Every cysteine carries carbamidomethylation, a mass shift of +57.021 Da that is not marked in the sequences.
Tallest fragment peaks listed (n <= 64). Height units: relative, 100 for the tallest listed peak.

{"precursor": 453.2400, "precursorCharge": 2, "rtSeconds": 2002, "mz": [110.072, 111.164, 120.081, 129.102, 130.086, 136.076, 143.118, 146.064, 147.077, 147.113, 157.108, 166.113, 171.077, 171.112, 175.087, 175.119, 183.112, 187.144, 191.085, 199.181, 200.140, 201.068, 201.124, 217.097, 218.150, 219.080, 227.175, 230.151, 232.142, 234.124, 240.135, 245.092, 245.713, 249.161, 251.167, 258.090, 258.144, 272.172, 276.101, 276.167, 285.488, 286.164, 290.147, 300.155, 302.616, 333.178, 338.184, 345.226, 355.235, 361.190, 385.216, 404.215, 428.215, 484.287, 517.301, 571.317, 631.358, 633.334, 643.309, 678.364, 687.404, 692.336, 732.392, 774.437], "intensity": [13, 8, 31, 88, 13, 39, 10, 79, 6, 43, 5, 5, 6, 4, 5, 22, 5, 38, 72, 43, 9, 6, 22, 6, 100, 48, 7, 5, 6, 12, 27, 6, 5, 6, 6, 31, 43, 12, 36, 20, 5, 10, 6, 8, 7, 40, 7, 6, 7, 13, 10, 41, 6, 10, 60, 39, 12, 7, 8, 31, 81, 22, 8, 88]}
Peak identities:
218.150 y2
774.437 y8
129.102 y1-H2O
687.404 y7
191.085 a2
517.301 y5
219.080 b2
258.144 internal-SGL
147.113 y1
199.181 internal-LI-CO
404.215 y4
333.178 y3
276.101 b3
258.090 b3-H2O
240.135 internal-SGL-H2O
201.124 y2-NH3
130.086 y1-NH3
143.118 internal-GL-CO
200.140 y2-H2O
300.155 internal-IAD
355.235 internal-GLIA
227.175 internal-LI
201.068 b2-H2O
171.112 internal-GL
Suggested sequence: MSGLIADAK
How sure: almost certain
Molecular formula: C38H68N10O13S; Calculated mass: 904.4688 Da; Mass error: -3.7 ppm; Share of listed intensity explained: 63%; Backbone bonds with an ion: 8 of 8; Protein: Proteasome subunit alpha type-5 (PSMA5, P28066); Observed mass: 904.465 Da; Residues the ladder does not order: none

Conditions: This sample is of Homo sapiens origin. Fragmentation was carried out by HCD.